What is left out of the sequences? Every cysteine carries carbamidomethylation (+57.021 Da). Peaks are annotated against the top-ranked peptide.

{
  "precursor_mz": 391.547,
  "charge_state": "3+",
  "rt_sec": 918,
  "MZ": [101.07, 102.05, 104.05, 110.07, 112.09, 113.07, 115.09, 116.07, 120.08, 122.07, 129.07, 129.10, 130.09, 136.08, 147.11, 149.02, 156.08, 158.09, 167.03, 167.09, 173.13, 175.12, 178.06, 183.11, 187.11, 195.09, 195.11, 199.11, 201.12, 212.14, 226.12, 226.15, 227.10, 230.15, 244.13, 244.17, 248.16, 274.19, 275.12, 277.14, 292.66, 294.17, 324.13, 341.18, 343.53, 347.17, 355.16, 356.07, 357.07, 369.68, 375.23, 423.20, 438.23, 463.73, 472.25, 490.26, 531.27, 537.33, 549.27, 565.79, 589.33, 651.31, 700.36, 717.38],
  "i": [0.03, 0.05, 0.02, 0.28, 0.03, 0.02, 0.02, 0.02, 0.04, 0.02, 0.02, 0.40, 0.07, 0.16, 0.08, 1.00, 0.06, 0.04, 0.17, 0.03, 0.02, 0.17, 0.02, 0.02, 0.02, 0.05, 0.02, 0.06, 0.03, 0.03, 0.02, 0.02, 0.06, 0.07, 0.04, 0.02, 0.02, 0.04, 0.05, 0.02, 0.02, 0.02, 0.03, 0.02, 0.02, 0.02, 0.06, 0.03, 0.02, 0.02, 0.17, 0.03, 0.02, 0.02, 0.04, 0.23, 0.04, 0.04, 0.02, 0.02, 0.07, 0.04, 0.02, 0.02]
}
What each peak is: {"y1+ +R": 175.12, "y2+ +V": 274.19, "y3+ +T": 375.23, "y4+ +D": 490.26, "y5+ +V": 589.33, "y6+ +Q": 717.38, "y8++ +PE": 472.25, "b2+ +TK": 230.15, "b5++ +PEQ": 292.66, "y1-NH3+": 158.09, "y6-NH3+": 700.36, "y8-NH3++": 463.73, "b2-H2O+": 212.14, "b4-H2O+": 438.23, "imm Q": 101.07, "imm E": 102.05, "imm R-NH3": 112.09}
Interpretation: TKPEQVDTVR [almost certain, 99%]
Chemical formula: C49H85N15O18
Share of listed intensity explained: 24%
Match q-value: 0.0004
Order taken from the database: T1-K2, P3-E4

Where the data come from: The sample is from Arabidopsis thaliana. Protease used: trypsin. Run on Q Exactive HF-X, fragmented with HCD.